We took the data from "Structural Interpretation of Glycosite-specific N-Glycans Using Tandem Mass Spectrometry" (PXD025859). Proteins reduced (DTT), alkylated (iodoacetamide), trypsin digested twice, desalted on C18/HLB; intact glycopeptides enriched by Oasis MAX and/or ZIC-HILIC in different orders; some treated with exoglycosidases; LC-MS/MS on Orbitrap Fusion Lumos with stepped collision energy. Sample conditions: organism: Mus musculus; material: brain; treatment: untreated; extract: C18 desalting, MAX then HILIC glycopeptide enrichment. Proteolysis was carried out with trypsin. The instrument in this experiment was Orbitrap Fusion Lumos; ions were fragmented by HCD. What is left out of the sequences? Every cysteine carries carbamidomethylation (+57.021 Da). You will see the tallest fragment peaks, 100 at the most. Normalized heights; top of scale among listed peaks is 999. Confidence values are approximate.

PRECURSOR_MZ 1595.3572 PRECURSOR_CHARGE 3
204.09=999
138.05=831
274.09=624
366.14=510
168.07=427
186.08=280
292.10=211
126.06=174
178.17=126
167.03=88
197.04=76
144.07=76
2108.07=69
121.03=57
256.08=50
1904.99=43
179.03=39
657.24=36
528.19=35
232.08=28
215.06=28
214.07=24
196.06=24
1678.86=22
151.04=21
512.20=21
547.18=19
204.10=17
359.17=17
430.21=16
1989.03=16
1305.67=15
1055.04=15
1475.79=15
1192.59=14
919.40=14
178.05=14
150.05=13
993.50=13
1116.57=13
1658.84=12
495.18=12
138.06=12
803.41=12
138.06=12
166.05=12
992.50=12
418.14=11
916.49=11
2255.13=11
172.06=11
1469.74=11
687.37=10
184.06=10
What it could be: {"LMNAPLYLAEWQNITK, glycosylated (about 2879 Da of glycan, composition uncertain)": "very likely"}
Observed mass: 4783.050 Da
Peak annotations: 204.09: ox HexNAc, 138.05: ox HexNAc fragment, 274.09: ox NeuAc-H2O, 366.14: ox HexHexNAc, 168.07: ox HexNAc-2H2O, 186.08: ox HexNAc-H2O, 292.10: ox NeuAc, 144.07: ox HexNAc fragment, 2108.07: Y1, 1904.99: Y0, 657.24: ox HexHexNAcNeuAc, 528.19: ox Hex2HexNAc, 512.20: ox HexHexNAcFuc, 359.17: b3, 430.21: b4, 1475.79: y12, 1116.57: b10, 803.41: b7, 916.49: b8, 687.37: int. PLYLAE